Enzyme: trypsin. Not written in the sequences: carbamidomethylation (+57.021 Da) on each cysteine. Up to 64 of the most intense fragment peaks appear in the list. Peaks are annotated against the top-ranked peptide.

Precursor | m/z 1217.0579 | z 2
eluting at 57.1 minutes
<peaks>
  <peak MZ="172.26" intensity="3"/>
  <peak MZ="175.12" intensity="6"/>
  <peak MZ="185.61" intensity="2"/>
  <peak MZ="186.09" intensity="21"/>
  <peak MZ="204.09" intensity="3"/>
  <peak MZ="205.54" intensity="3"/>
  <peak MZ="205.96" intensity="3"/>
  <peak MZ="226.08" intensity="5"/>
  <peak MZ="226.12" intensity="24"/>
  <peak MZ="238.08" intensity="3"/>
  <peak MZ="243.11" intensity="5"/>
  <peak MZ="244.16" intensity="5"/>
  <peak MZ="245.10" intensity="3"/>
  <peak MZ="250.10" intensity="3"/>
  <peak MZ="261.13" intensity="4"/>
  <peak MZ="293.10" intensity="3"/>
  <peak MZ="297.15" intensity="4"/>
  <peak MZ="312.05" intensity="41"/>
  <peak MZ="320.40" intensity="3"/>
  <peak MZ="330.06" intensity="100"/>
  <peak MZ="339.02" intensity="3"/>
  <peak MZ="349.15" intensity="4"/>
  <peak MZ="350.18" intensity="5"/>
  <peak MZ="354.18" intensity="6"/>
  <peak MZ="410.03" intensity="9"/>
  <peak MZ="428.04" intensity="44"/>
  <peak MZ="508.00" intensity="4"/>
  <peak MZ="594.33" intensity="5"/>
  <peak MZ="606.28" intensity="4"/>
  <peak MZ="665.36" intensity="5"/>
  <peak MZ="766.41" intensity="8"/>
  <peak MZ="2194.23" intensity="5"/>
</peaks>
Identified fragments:
y(5): 594.33
y(6) +A: 665.36
y(7) +T: 766.41
b(2) +NA: 186.09
b(3) +G: 243.11
b(6) +YTV: 606.28
b(3)-17: 226.08
Sequences that fit:
- NAGYTVDGGMAEECIVTANYAVK (fairly confident)
Molecular formula: C103H161N27O37S2
Theoretical neutral mass: 2432.0988 Da
Cleavages seen: 6 of 22
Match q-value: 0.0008
Order taken from the database: N1-A2, Y4-V6, D7-V16, N19-K23